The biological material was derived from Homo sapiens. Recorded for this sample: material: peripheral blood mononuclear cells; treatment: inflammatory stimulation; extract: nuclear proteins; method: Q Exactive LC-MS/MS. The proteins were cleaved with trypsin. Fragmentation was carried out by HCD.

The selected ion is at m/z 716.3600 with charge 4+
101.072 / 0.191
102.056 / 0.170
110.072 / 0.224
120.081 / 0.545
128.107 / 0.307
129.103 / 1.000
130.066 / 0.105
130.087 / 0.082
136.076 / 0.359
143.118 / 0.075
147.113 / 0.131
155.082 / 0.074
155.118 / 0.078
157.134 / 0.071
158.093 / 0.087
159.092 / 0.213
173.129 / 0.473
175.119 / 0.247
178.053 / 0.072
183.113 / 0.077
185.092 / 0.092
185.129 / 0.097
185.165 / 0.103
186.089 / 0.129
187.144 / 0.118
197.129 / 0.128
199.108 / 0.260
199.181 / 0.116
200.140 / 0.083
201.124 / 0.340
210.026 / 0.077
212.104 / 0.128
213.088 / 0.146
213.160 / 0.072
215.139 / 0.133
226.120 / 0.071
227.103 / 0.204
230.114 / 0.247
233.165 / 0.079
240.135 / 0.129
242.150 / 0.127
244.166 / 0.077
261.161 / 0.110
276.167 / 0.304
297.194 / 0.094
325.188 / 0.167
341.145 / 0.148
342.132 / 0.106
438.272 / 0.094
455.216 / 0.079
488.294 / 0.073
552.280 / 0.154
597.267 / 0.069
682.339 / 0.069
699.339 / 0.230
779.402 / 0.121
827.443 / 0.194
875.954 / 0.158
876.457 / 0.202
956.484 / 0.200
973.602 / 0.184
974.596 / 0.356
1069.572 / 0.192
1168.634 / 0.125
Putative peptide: VTPEN[+0.9840]AGQWKPDELQVLEKFFETR
Estimated confidence: tentative
Other contenders: VTPENAGQ[+0.9840]WKPDELQVLEKFFETR - doubtful; VTPENAGQWKPDELQVLEKFFETR isolated at M+1 - doubtful; VTPENAGQWKPDELQ[+0.9840]VLEKFFETR - doubtful
Species: Homo sapiens
Precursor neutral mass: 2861.411 Da
Assigned peaks, assuming the first: 175.119 (y1) | 276.167 (y2) | 552.280 (y4) | 699.339 (y5) | 827.443 (y6) | 956.484 (y7) | 1069.572 (y8) | 1168.634 (y9) | 875.954 (y14²⁺) | 201.124 (b2) | 158.093 (y1-NH3) | 183.113 (b2-H2O) | 173.129 (a2) | 342.132 (internal PEN[+0.9840]) | 455.216 (internal PDEL) | 682.339 (internal PDELQV) | 101.072 (Q immonium) | 102.056 (E immonium) | 120.081 (F immonium) | 159.092 (W immonium) | 876.457 (y14²⁺+i)